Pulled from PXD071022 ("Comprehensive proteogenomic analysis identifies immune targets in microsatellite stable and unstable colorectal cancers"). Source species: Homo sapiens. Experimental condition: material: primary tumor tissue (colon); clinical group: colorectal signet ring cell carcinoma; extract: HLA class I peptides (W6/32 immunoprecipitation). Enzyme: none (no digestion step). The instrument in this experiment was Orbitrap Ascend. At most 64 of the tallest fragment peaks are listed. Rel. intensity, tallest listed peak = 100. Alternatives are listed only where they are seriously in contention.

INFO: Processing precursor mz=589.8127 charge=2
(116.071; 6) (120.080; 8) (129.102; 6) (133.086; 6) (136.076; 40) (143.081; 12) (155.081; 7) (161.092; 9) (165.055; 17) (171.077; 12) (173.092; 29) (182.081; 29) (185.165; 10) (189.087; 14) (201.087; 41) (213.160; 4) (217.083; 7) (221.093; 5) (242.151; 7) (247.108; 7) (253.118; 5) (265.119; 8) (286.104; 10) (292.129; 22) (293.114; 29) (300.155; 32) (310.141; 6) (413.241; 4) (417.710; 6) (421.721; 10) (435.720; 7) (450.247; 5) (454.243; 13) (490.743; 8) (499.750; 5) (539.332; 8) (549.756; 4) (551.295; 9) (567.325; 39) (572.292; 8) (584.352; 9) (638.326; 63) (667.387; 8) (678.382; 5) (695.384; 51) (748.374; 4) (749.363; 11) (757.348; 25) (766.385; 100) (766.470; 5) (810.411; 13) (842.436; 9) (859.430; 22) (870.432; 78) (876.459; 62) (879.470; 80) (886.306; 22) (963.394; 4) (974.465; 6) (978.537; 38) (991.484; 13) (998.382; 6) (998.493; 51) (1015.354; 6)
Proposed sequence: AEVLQSTQRF [0.99]
PTMs: none; Elemental formula: C51H83N15O17; Monoisotopic mass: 1177.6091 Da; Error: +1.5 ppm; Intensity explained: 35%; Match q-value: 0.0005; From protein: Protein PRRC2C (PRRC2C, Q9Y520); Location: 2815-2824; Precursor neutral mass: 1177.611 Da; Stretches of unproven order: A1-E2, Q8-F10
Peak annotations:
Imm-F 120.080
a2 173.092
b2 201.087
b3 300.155
b4 413.241
y3 450.247
y4 551.295
y5 638.326
y6-H2O 748.374
y6-NH3 749.363
y6 766.385
y7 879.470
y8 978.537
Probably co-isolated: STDPREALQY, 2+, precursor 590.29. Ions: y1 182.081, b2 189.087, y2 310.141, b7 757.348, b8 870.432, y7 876.459, y8 991.484, b9 998.493